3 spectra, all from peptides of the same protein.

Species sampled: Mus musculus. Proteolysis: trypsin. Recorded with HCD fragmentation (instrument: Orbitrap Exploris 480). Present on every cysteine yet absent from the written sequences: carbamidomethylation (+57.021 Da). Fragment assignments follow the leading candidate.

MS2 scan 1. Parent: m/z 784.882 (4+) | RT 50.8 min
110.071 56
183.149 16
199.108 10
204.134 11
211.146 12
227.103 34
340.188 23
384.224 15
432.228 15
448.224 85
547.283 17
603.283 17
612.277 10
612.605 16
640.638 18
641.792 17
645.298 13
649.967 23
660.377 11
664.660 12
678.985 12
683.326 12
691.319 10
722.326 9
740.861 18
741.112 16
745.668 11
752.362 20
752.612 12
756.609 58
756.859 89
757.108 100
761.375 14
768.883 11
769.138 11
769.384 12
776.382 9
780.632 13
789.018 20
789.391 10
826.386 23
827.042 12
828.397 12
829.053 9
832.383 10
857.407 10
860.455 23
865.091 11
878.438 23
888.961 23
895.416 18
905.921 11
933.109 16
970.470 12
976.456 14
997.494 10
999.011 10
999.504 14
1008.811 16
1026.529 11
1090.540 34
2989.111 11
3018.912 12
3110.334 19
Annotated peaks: 204.134 y2 | 448.224 y4 | 547.283 y5 | 660.377 y6 | 860.455 y8 | 1090.540 y10 | 878.438 y17++ | 664.660 y19+++ | 828.397 y24+++ | 857.407 y25+++ | 895.416 y26+++ | 933.109 y27+++ | 756.609 y29++++ | 211.146 b2 | 340.188 b3 | 641.792 b12++ | 691.319 b13++ | 905.921 b18++ | 649.967 b19+++ | 826.386 b24+++ | 384.224 y4-CH4SO | 183.149 a2 | 768.883 p-CH4SO++++ | 780.632 p-NH3++++ | 110.071 imm H | 756.859 y29++++ 13C | 757.108 y29++++ 13C2 | 769.138 p-CH4SO++++ 13C | 769.384 p-CH4SO++++ 13C2
Suggested sequence: IPEINSSDMSAHVTSPSGHVTEAEIVPM[+15.9949]GK - 0.99

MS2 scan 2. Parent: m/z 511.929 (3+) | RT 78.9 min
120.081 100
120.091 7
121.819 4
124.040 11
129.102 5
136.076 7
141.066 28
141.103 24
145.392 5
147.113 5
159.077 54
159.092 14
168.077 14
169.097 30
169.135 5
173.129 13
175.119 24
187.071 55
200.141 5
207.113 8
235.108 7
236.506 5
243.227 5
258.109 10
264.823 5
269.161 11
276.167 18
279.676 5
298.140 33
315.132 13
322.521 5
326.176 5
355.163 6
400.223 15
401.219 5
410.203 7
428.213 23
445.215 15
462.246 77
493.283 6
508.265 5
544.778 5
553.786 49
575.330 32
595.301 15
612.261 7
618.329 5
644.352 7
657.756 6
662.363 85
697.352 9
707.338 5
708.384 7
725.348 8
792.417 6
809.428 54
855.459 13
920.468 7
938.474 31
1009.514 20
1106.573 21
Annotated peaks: 175.119 y1 | 276.167 y2 | 462.246 y3 | 575.330 y4 | 662.363 y5 | 809.428 y6 | 938.474 y7 | 1009.514 y8 | 1106.573 y9 | 553.786 y9++ | 187.071 b2 | 258.109 b3 | 315.132 b4 | 428.213 b5 | 725.348 b8 | 445.215 y3-NH3 | 644.352 y5-H2O | 920.468 y7-H2O | 544.778 y9-H2O++ | 410.203 b5-H2O | 707.338 b8-H2O | 159.077 a2 | 400.223 a5 | 697.352 a8 | 141.103 int PA-CO | 169.097 int PA | 207.113 int FS-CO | 235.108 int FS | 298.140 int PAE | 401.219 int IWT | 120.081 imm F | 159.092 imm W
Suggested sequence: GEAGIPAEFSIWTR - 0.99

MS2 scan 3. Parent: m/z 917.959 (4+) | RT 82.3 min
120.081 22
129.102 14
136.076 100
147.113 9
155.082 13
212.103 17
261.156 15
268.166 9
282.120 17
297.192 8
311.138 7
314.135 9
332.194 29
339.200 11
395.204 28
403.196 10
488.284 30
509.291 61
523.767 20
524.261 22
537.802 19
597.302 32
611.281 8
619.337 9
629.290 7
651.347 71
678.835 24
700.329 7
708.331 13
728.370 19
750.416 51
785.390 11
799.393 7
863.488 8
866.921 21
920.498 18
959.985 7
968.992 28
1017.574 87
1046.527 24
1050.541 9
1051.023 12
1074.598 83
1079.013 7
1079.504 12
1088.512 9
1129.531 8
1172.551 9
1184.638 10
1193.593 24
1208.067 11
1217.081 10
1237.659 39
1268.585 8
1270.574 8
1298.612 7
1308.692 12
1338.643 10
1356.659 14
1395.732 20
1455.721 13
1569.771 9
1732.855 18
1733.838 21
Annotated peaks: 147.113 y1 | 261.156 y2 | 332.194 y3 | 488.284 y5 | 651.347 y6 | 750.416 y7 | 1017.574 y10 | 509.291 y10++ | 1074.598 y11 | 537.802 y11++ | 1237.659 y12 | 619.337 y12++ | 1308.692 y13 | 1395.732 y14 | 968.992 y20++ | 282.120 b3 | 395.204 b4 | 708.331 b7 | 403.196 b8++ | 1046.527 b10 | 523.767 b10++ | 1193.593 b11 | 597.302 b11++ | 1356.659 b12 | 678.835 b12++ | 1455.721 b13 | 728.370 b13++ | 1569.771 b14 | 785.390 b14++ | 866.921 b15++ | 129.102 y1-H2O | 959.985 y20-H2O++ | 1338.643 b12-H2O | 1079.013 b20-H2O++ | 1079.504 b20-NH3++ | 1172.551 b22-NH3++ | 1208.067 b23-NH3++ | 155.082 int GP | 212.103 int PN | 268.166 int PGL | 311.138 int FY | 314.135 int PES | 120.081 imm F | 136.076 imm Y
Suggested sequence: GSHIPESPLQFYVNYPNSGSVSAYGPGLVYGVANK - 0.99

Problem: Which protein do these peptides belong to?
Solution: Filamin-B (Flnb, Q80X90).